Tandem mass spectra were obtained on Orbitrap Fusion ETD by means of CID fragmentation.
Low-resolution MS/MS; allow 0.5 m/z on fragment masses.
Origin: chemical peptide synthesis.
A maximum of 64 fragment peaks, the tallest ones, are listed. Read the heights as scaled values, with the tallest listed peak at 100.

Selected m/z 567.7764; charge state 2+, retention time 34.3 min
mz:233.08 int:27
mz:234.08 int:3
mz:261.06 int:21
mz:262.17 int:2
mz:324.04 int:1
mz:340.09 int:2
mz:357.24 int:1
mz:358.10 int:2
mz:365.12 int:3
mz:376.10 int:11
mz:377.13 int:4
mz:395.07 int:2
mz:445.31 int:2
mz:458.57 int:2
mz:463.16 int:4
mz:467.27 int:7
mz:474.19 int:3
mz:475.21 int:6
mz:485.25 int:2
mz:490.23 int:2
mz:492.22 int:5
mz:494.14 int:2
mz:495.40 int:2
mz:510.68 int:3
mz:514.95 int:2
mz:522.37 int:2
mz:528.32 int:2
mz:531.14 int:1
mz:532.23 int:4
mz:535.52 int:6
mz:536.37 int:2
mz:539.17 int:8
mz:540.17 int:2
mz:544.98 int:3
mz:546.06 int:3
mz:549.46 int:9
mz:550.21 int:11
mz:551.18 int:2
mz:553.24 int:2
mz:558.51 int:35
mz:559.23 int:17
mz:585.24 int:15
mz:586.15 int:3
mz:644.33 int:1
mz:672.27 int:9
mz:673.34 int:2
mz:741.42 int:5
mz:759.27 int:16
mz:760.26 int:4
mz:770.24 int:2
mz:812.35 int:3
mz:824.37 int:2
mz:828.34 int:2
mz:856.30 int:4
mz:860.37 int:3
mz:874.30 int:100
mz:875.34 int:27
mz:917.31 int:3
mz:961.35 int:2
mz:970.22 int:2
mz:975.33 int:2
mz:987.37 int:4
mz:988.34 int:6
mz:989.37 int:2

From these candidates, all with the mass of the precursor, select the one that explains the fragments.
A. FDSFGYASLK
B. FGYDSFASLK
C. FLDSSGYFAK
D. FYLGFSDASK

C, peptide FLDSSGYFAK.

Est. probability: 99%
Identified fragments: a2 = 233.08, b2 = 261.06, y3 = 365.12, b3 = 376.10, b3 isotope = 377.13, b4 = 463.16, b5-H2O = 532.23, b5 = 550.21, b5 isotope = 551.18, prec-H2O++ = 558.51, y5 = 585.24, y5 isotope = 586.15, y6 = 672.27, y6 isotope = 673.34, y7-H2O = 741.42, y7 = 759.27, y7 isotope = 760.26, y8-H2O = 856.30, y8 = 874.30, y8 isotope = 875.34, b8 = 917.31, y9 = 987.37, b9 = 988.34, b9 isotope = 989.37